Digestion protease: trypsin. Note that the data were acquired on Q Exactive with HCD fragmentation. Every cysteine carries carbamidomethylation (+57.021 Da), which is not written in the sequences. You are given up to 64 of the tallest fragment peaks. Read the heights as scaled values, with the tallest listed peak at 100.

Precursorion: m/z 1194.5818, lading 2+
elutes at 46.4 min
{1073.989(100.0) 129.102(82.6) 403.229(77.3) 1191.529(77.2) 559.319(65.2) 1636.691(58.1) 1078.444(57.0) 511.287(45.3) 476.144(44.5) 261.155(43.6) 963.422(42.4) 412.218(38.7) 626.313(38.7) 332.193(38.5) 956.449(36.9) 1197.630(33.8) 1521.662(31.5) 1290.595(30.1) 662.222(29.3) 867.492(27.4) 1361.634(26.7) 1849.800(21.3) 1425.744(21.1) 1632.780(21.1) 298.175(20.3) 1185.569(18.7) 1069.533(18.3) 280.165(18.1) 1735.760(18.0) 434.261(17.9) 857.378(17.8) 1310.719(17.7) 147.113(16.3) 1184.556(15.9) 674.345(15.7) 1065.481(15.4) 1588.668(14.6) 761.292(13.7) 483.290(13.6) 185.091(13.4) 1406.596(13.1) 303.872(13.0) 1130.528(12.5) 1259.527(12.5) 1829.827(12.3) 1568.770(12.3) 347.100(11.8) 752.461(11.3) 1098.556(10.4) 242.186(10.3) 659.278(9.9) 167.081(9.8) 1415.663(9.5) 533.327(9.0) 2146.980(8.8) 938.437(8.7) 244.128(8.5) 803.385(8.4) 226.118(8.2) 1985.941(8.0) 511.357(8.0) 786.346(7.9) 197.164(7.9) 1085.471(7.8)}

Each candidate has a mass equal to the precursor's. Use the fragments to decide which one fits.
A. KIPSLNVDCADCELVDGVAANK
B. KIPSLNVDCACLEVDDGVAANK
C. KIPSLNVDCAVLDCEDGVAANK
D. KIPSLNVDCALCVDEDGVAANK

Final answer: C, KIPSLNVDCAVLDCEDGVAANK. A count of matched b and y ions gives 21 for A, 21 for B, 28 for C and 22 for D.

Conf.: 99%
Fragment assignments: 129.102 -> y1-H2O; 147.113 -> y1; 167.081 -> int. PS-H2O; 185.091 -> int. PS; 242.186 -> b2; 244.128 -> y2-NH3; 261.155 -> y2; 280.165 -> int. IPS-H2O; 298.175 -> int. IPS; 332.193 -> y3; 347.100 -> int. DCA; 403.229 -> y4; 412.218 -> int. PSLN; 511.287 -> int. PSLNV; 559.319 -> y6; 626.313 -> int. PSLNVD; 674.345 -> y7; 752.461 -> b7; 803.385 -> y8; 867.492 -> b8; 963.422 -> y9; 1065.481 -> y20-NH3++; 1073.989 -> y20++; 1078.444 -> y10; 1098.556 -> b10; 1130.528 -> y21++; 1185.569 -> prec-H2O++; 1191.529 -> y11; 1197.630 -> b11; 1290.595 -> y12; 1310.719 -> b12; 1361.634 -> y13; 1425.744 -> b13; 1521.662 -> y14; 1636.691 -> y15; 1735.760 -> y16; 1829.827 -> b16; 1849.800 -> y17; 1985.941 -> b18; 2146.980 -> y20